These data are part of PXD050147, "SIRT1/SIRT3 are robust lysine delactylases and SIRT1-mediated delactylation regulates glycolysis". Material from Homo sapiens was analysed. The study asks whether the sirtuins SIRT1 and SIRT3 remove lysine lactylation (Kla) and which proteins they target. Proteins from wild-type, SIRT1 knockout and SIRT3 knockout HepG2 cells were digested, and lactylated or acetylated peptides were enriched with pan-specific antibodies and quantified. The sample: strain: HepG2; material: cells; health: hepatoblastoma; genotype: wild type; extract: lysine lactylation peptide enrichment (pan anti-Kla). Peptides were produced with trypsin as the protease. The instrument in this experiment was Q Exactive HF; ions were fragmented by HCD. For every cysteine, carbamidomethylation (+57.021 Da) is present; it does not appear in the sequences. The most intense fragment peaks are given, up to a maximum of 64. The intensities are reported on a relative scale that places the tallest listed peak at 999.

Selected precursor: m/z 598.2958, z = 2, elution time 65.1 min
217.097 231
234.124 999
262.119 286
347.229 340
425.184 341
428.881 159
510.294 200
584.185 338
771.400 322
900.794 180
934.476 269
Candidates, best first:
- NFYFNYK[+72.0211]K | 80%
- NFYFNYKK[+72.0211] | 5%
Localization is not certain.
From protein: Nuclear receptor corepressor 2 (NCOR2, Q9Y618); Location: 651-658; Observed mass: 1194.577 Da
Fragment assignments (best match):
217.097 231 none
234.124 999 a2+
262.119 286 b2+
347.229 340 y2+
425.184 341 b3+
428.881 159 none
510.294 200 y3+
584.185 338 none
771.400 322 y5+
900.794 180 none
934.476 269 y6+